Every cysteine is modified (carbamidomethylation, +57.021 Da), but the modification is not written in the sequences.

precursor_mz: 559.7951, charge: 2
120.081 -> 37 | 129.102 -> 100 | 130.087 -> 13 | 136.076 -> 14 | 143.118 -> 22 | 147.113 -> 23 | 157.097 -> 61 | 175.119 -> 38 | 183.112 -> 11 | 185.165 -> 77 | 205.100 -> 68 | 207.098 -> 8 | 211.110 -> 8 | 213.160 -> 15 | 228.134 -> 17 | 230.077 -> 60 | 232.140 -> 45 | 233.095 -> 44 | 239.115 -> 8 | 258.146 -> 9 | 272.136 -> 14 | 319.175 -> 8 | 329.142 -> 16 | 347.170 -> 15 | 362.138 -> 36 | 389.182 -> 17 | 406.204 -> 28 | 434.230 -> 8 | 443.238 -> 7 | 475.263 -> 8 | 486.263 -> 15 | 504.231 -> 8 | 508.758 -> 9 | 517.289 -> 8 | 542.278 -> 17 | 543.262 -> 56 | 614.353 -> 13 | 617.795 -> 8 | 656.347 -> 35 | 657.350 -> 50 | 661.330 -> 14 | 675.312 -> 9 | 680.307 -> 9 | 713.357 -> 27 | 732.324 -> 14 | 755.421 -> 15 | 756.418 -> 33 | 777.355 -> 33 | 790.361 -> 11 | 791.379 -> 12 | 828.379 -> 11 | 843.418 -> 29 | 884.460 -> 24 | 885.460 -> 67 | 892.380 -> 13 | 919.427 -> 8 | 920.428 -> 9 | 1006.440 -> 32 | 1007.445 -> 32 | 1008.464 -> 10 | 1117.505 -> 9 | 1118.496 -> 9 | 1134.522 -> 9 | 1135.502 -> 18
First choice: FKDNPELQK, probability 0.90
Formula: C50H79N13O16 | Precursor error: -1.0 ppm | Share of listed intensity explained: 16% | Bonds covered: 5 of 8 | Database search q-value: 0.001 | Measured neutral mass: 1117.576 Da | Stretches of unproven order: D3-N4, E6-Q8
Matched peaks: 147.113 y1; 517.289 y4; 614.353 y5; 843.418 y7; 486.263 y8^2+; 129.102 y1-H2O; 130.087 y1-NH3; 258.146 y2-NH3; 120.081 Imm-F
Likely also present: TMEVIHSGSR [z=2] - 175.119 y1; 233.095 b2; 319.175 y3; 362.138 b3; 406.204 y4; 543.262 y5; 656.347 y6; 755.421 y7; 884.460 y8

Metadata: Sample details: organism: Metallosphaera javensis; material: whole cells; treatment: none (host monoculture). Enzyme used for proteolysis: trypsin. Spectra from Orbitrap Exploris 480, fragmentation method HCD.